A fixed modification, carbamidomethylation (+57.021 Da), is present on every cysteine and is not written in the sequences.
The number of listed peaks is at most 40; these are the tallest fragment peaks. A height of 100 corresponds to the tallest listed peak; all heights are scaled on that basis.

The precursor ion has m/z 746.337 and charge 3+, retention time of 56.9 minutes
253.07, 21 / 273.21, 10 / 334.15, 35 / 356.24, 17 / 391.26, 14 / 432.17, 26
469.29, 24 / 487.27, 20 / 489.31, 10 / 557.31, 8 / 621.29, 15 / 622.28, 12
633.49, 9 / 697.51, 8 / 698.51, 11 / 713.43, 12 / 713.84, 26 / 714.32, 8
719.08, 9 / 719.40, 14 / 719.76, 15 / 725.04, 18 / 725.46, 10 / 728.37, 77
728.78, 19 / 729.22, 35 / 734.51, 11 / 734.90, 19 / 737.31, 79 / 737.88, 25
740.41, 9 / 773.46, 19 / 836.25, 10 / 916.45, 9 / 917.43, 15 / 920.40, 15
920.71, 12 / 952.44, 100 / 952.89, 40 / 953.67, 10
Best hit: WM[+15.9949]SM[+15.9949]NEANNVVRPEDVSAR
Probability: 0.90
Other contenders: none close
Modifications: oxidation on M2 and oxidation on M4 | Intensity explained: 27% | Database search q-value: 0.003 | Protein match: Acetyl-CoA carboxylase (AB1Y20_000719, A0AB34K683) | Position in protein: 2033-2051 | Taxon: Prymnesium parvum | Neutral mass: 2235.989 Da | Residues the ladder does not order: W1-M2, S3-E6, A7-N8, N9-R12, P13-D15, V16-R19
Fragment annotation: 334.15 -> b2, 432.17 -> y4, 621.29 -> y11²⁺, 713.84 -> y13²⁺, 740.41 -> precursor-H2O³⁺, 773.46 -> y7, 952.44 -> y17²⁺

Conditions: The sample derives from Prymnesium parvum. Sample conditions: strain: 12B1; material: lyophilized cell pellet; extract: tryptic peptides (urea/SDS lysate). Enzyme: trypsin. The instrument was Orbitrap Fusion, and the fragmentation method was CID. Fragment m/z values are accurate only to about 0.5.